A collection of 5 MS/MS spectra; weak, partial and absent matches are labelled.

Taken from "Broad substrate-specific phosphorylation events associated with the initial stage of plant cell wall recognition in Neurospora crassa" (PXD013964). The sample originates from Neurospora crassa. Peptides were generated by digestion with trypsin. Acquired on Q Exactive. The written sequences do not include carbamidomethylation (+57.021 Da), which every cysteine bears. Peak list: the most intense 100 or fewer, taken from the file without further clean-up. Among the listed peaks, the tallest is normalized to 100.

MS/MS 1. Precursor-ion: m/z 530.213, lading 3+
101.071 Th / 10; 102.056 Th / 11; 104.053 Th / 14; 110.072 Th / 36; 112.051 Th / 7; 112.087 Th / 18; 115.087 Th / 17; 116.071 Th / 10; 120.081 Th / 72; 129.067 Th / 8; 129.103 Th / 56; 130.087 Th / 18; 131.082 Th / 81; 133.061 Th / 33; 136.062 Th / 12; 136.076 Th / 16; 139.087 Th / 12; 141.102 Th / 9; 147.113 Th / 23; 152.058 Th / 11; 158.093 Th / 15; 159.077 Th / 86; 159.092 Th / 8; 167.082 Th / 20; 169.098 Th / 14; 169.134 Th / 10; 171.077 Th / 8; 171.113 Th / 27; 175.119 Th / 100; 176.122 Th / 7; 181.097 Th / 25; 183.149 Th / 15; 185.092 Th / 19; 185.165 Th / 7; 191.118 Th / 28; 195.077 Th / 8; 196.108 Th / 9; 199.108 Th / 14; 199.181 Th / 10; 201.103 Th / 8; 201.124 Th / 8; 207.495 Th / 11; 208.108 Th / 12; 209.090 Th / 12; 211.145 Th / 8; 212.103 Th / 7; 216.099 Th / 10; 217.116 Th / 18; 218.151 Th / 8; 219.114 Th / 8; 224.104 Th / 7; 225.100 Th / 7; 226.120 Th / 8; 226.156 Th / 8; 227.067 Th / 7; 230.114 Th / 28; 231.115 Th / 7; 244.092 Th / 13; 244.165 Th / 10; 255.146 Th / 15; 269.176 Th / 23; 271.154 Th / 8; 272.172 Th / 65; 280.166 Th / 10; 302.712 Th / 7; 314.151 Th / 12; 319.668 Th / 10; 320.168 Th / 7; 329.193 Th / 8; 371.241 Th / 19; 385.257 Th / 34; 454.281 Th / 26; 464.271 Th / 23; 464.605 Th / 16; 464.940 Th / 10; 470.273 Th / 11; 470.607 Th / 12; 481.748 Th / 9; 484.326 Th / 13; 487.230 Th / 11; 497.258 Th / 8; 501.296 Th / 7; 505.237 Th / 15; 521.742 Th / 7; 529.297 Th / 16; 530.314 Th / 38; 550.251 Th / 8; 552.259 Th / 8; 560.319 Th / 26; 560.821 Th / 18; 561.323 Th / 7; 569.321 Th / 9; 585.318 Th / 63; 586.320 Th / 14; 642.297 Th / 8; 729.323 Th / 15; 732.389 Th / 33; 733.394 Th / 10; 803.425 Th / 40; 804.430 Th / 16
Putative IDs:
1) DQFGS[Phospho]PFSHSAGDR isolated at M+1: 95%
Matched intensity: 19%; Organism: Neurospora crassa; Residues the ladder does not order: D1-Q2, F3-S5, P6-F7, S10-D13
Peak labels:
ion	m/z
y1	175.119
y5	505.237
y6	642.297
y7	729.323
y9(2+)	487.230
b2	244.092
y1-NH3	158.093
y10-H3PO4(2+)	521.742
y11-H3PO4(2+)	550.251
b2-NH3	227.067
a2	216.099
Q immonium	101.071
H immonium	110.072
R-NH3 immonium	112.087
F immonium	120.081
y1+i	176.122

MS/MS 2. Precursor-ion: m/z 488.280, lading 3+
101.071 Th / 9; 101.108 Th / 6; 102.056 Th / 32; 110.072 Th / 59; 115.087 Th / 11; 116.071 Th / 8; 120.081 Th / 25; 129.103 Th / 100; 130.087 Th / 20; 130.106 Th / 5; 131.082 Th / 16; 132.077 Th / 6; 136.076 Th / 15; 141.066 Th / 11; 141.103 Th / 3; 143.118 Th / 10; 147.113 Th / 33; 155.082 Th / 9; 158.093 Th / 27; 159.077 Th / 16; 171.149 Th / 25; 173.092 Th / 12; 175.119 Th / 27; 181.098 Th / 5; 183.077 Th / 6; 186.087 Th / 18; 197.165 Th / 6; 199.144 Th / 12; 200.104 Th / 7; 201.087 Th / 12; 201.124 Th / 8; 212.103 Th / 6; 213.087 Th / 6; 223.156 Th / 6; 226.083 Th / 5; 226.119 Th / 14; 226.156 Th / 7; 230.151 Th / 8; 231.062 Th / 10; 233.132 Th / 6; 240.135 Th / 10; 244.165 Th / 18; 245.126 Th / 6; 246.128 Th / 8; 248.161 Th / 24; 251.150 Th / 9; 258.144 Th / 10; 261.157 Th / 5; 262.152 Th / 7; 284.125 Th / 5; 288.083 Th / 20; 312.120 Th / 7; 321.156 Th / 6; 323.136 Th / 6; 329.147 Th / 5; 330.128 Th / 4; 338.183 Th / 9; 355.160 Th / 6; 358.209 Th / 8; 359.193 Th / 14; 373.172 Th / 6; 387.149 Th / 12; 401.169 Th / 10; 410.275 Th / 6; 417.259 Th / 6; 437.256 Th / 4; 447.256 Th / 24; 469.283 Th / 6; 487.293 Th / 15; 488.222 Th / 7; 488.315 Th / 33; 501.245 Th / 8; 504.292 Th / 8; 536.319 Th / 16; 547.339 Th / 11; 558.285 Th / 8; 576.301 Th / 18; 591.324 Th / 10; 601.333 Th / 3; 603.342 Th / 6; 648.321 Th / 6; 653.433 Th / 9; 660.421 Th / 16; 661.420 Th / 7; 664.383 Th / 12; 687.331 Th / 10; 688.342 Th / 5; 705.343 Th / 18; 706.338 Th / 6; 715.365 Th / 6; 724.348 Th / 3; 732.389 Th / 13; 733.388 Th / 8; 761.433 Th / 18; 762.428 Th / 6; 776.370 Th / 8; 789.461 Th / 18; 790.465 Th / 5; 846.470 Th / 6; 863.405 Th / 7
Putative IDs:
1) KKGDATVPQVVYR isolated at M+2: 99%
Matched intensity: 21%; Organism: Neurospora crassa; Residues the ladder does not order: G3-T6
Peak labels:
ion	m/z
y1	175.119
y2	338.183
y3	437.256
y4	536.319
y5	664.383
y6	761.433
b2(2+)	129.103
b6	601.333
y1-NH3	158.093
y2-NH3	321.156
a1	101.108
Q immonium	101.071
Y immonium	136.076

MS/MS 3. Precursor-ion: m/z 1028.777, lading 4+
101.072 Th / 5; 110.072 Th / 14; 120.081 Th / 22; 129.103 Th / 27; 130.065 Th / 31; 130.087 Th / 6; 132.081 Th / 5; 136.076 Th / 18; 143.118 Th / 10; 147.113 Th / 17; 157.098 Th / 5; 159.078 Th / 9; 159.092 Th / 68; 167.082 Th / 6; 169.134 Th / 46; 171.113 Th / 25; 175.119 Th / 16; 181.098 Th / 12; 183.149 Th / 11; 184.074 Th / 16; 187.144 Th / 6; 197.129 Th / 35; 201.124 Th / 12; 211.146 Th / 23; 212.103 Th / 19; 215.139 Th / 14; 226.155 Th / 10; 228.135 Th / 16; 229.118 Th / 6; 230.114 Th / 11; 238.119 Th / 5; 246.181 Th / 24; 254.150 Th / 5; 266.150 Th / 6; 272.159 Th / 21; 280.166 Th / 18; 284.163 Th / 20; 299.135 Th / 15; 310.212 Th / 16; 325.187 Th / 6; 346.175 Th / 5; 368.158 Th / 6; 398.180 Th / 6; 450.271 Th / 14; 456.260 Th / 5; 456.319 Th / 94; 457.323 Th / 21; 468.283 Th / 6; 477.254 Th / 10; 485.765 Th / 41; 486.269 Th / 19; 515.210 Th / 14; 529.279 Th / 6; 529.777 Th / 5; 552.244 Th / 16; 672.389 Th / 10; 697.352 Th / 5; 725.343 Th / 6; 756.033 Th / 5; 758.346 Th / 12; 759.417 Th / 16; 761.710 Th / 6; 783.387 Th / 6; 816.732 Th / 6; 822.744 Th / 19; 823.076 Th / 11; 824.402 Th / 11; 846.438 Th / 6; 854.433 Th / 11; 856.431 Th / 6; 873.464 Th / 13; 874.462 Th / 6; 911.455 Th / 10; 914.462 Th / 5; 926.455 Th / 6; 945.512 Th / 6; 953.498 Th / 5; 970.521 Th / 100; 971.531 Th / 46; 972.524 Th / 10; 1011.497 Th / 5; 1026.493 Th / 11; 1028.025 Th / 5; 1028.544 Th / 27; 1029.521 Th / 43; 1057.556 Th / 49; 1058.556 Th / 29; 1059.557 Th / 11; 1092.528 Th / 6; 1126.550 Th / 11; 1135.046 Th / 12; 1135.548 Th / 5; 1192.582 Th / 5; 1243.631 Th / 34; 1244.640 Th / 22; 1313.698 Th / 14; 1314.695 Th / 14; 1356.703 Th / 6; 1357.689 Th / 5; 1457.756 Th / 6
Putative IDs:
1) LGTPVSMTQNPWNAILHVGHQNGTVTLWSPNSSEPLVK isolated at M+2: 50%
2) LGTPVSMTQNPWNAILHVGHQN[Deamidated]GTVTLWSPNSSEPLVK isolated at M+1: 25%
3) LGTPVSMTQNPWN[Deamidated]AILHVGHQNGTVTLWSPNSSEPLVK isolated at M+1: 5%
Organism: Neurospora crassa
Peak labels under the best match:
ion	m/z
y1	147.113
y2	246.181
y4	456.319
y6	672.389
y7	759.417
y8	873.464
y9	970.521
y9(2+)	485.765
y10	1057.556
y10(2+)	529.279
y11	1243.631
y12	1356.703
y13	1457.756
b2	171.113
b3	272.159
b5	468.283
b11	1126.550
y1-H2O	129.103
y1-NH3	130.087
y8-NH3	856.431
y9-NH3	953.498
y9-NH3(2+)	477.254
b3-H2O	254.150
b5-H2O	450.271
b10-H2O	1011.497
a2	143.118
int. VG	157.098
int. GT	159.078
int. PV-CO	169.134
int. PL-CO	183.149
int. TL-CO	187.144
int. PV	197.129
int. TV	201.124
int. PL	211.146
int. NP	212.103
int. TL	215.139
int. TQ	230.114
int. SPN	299.135
int. PLV	310.212
int. NPW	398.180
int. PNSSE	515.210
Q immonium	101.072
H immonium	110.072
W immonium	159.092
y4+i	457.323
y9(2+)+i	486.269
y10(2+)+i	529.777
y8+i	874.462
y9+i	971.531
y10+i	1058.556
y10+2i	1059.557
y11+i	1244.640

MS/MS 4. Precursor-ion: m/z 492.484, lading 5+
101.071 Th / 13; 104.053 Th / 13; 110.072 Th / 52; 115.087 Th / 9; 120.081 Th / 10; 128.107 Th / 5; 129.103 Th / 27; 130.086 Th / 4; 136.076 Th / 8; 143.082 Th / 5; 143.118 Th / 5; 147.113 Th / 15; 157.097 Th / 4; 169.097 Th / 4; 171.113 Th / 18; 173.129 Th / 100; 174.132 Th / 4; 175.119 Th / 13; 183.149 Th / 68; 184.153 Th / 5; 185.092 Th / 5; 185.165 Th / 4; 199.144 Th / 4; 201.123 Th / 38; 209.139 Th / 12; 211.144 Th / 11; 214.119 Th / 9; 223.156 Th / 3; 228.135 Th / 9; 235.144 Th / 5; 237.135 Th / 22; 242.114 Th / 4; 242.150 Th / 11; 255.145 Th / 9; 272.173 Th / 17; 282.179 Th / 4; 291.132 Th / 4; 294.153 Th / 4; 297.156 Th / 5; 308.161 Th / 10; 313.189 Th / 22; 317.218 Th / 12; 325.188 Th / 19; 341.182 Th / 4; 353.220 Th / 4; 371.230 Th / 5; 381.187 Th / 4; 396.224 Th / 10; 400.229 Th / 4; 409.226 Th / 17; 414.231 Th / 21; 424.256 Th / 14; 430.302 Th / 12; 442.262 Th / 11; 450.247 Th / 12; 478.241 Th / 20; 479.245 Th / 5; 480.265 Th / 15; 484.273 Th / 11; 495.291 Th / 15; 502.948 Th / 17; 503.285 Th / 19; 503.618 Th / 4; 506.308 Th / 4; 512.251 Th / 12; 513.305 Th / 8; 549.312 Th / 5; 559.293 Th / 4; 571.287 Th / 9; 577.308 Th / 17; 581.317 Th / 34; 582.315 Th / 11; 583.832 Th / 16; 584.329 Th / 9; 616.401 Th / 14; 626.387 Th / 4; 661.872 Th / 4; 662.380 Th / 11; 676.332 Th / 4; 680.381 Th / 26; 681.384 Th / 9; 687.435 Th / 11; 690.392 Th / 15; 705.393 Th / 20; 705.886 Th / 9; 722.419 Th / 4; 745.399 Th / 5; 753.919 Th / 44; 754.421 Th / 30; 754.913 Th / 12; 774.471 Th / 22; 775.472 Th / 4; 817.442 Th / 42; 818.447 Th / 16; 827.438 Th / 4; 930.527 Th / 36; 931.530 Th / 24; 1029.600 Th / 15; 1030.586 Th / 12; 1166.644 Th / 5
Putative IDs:
1) TVVAAALNPIPSGVHVIHVTAHPR isolated at M+2: 98%
Matched intensity: 79%; Organism: Neurospora crassa; Residues the ladder does not order: T1-V2, V3-A4, N8-I10, G13-V14
Peak labels:
ion	m/z
y1	175.119
y2	272.173
y3	409.226
y4	480.265
y5	581.317
y6	680.381
y7	817.442
y8	930.527
y9	1029.600
y10	1166.644
y10(2+)	583.832
y12(2+)	661.872
y13(2+)	705.393
y14(2+)	753.919
y14(3+)	502.948
b2	201.123
b4	371.230
b5	442.262
b6	513.305
b7	626.387
y2-NH3	255.145
y6-H2O	662.380
y14-NH3(2+)	745.399
b3-H2O	282.179
b4-H2O	353.220
b5-H2O	424.256
b6-H2O	495.291
b8-H2O	722.419
b11-NH3	1030.586
b15-NH3(2+)	705.886
a2	173.129
int. AA-CO	115.087
int. GV-CO	129.103
int. AA	143.082
int. VA-CO	143.118
int. GV	157.097
int. VA	171.113
int. PI-CO	183.149
int. PS	185.092
int. VV	199.144
int. VH-CO	209.139
int. PI	211.144
int. AAA	214.119
int. LN	228.135
int. VH	237.135
int. PSG	242.114
int. VAA	242.150
int. VAAA	313.189
int. LNP	325.188
int. PSGV	341.182
int. SGVH	381.187
int. ALNP	396.224
int. PSGVH	478.241
int. PSGVHV	577.308
H immonium	110.072
a2+i	174.132
int. PI-CO+i	184.153
int. PSGVH+i	479.245
y14(3+)+i	503.285
y14(3+)+2i	503.618
y5+i	582.315
y10(2+)+i	584.329
y6+i	681.384
y14(2+)+i	754.421
y7+i	818.447
y8+i	931.530

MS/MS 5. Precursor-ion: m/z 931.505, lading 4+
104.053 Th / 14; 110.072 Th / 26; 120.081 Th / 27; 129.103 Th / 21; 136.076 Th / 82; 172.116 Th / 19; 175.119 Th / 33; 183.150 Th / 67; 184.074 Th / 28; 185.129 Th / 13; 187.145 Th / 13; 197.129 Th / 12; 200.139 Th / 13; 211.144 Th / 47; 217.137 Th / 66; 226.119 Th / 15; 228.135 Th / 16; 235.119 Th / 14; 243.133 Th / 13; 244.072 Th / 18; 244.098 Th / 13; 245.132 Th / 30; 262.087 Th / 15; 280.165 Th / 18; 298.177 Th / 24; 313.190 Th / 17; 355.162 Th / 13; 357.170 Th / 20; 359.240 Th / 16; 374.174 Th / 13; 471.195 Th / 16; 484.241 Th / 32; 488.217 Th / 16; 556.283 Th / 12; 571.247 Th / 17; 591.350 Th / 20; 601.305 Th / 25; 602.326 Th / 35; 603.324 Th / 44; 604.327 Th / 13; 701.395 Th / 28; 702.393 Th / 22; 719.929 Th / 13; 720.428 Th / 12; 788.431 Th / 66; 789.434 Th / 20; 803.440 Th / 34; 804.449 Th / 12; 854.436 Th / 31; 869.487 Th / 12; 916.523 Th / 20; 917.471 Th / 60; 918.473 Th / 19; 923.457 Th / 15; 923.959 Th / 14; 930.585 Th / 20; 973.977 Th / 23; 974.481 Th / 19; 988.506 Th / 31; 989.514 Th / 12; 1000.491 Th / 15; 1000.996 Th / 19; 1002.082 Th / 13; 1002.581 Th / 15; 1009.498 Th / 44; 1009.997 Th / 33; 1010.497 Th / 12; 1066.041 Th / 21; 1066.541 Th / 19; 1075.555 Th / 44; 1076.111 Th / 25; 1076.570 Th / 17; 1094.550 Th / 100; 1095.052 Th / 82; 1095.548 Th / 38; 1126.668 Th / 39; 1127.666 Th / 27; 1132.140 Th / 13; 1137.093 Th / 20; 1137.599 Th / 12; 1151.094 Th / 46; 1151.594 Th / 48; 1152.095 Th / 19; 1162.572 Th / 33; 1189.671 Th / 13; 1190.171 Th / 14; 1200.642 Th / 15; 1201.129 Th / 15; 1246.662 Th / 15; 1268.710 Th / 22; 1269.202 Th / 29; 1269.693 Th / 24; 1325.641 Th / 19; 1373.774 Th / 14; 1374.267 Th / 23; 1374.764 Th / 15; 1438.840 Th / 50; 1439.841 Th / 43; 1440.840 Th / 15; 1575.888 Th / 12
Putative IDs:
1) MLENLCTLPLSADLFTQVVHPSKPLLTVGLSNGR isolated at M+2: 99%
Matched intensity: 36%; Organism: Neurospora crassa; Residues the ladder does not order: M1-L2, C6-L8, P9-L10, S11-A12, L14-F15, T16-V19, P21-K23, P24-L25, T27-V28, G29-G33
Peak labels:
ion	m/z
y1	175.119
y6	603.324
y8	803.440
y9	916.523
y11	1126.668
y14	1438.840
y14(2+)	719.929
y15	1575.888
y19(2+)	1002.082
y21(2+)	1132.140
y22(2+)	1189.671
y24(2+)	1268.710
y26(2+)	1373.774
b2	245.132
b3	374.174
b4	488.217
b5	601.305
b4-NH3	471.195
b12-H2O	1325.641
a2	217.137
int. PLS-H2O	280.165
int. PLS	298.177
int. PSK	313.190
int. PLSAD	484.241
M immonium	104.053
H immonium	110.072
F immonium	120.081
y6+i	604.327
y14(2+)+i	720.428
y8+i	804.449
y19(2+)+i	1002.581
y11+i	1127.666
y22(2+)+i	1190.171
y24(2+)+i	1269.202
y24(2+)+2i	1269.693
y26(2+)+i	1374.267
y26(2+)+2i	1374.764
y14+i	1439.841
y14+2i	1440.840